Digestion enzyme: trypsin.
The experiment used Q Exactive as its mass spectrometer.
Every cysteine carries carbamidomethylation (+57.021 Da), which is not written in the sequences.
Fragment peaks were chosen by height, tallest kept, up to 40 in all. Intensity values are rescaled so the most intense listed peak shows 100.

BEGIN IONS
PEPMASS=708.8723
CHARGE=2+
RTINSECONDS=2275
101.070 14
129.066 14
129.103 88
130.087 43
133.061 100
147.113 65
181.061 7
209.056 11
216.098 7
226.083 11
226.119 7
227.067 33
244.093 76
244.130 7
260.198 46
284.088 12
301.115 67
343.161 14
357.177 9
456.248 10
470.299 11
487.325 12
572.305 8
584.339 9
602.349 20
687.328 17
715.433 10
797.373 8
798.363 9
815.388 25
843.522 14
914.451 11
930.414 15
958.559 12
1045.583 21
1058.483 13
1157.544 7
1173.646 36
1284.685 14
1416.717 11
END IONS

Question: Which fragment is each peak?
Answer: 147.113 is y1+, 260.198 is y2+, 487.325 is y4+, 602.349 is y5+, 715.433 is y6+, 843.522 is y7+, 958.559 is y8+, 1045.583 is y9+, 1173.646 is y11+, 244.093 is b2+, 301.115 is b3+, 815.388 is b8+, 930.414 is b9+, 1058.483 is b10+, 1157.544 is b11+, 129.103 is y1-H2O+, 130.087 is y1-NH3+, 470.299 is y4-NH3+, 584.339 is y5-H2O+, 1284.685 is y12-NH3+, 226.083 is b2-H2O+, 227.067 is b2-NH3+, 284.088 is b3-NH3+, 797.373 is b8-H2O+, 798.363 is b8-NH3+, 216.098 is a2+, 129.066 is GA internal, 244.130 is DK internal, 343.161 is DQV internal, 357.177 is IDQ internal, 456.248 is IDQV internal, 101.070 is immonium Q

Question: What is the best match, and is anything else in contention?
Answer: DQGASDKIDQVLK
Reliability: very high

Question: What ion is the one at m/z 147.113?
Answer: The signal at m/z 147.113 corresponds to y1+, namely the last residue (K), charge 1+.

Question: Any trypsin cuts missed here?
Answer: 1 skipped, after K7.

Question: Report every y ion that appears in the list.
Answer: y1, y2, y4, y5, y6, y7, y8, y9 and y11.

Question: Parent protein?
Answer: Oxaloacetate decarboxylase alpha chain (oadA, A0A0B7GW12, Treponema phagedenis), residues 310 to 322.